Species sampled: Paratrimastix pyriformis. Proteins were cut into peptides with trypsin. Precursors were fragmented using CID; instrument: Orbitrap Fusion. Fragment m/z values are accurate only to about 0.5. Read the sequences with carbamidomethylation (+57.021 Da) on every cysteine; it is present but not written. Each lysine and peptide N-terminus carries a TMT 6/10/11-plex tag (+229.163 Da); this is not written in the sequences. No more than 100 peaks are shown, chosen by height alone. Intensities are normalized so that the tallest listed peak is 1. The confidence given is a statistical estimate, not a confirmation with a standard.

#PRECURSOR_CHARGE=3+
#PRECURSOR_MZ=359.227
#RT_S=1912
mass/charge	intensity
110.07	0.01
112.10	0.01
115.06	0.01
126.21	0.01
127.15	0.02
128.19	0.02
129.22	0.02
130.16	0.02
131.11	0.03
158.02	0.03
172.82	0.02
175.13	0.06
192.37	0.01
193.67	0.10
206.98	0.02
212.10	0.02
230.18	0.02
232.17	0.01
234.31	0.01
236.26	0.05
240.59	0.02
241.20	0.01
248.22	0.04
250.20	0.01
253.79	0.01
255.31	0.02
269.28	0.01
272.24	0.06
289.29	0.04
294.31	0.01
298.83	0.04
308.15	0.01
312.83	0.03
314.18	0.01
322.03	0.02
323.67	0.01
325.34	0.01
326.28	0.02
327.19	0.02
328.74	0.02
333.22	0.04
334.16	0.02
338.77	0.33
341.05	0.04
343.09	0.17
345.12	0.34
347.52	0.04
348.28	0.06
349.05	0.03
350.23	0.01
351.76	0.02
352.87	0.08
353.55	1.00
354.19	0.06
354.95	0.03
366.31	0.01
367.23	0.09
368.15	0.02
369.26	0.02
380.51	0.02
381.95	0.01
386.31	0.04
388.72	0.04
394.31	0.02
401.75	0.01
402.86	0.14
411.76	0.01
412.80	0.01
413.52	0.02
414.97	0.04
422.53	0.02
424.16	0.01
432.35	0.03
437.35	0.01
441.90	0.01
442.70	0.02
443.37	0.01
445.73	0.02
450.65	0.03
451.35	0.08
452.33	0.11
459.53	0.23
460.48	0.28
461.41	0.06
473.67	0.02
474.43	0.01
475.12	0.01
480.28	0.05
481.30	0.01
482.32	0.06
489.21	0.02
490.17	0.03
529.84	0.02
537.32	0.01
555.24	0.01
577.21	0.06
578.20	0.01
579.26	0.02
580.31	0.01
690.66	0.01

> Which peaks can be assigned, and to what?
[(175.13, "y1 +R"), (272.24, "y2 +P"), (343.09, "y3 +A"), (480.28, "y4 +H"), (577.21, "y5 +P"), (289.29, "y5(2+)"), (386.31, "b1 +R"), (193.67, "b1(2+)"), (367.23, "b4(2+) +LPH"), (402.86, "b5(2+) +A"), (451.35, "b6(2+) +P"), (353.55, "precursor-18(3+)"), (481.30, "y4+i"), (578.20, "y5+i")]

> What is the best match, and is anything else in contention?
1. RLPHAPR (prob. 0.99)

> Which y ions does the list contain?
y1, y2, y3, y4 and y5.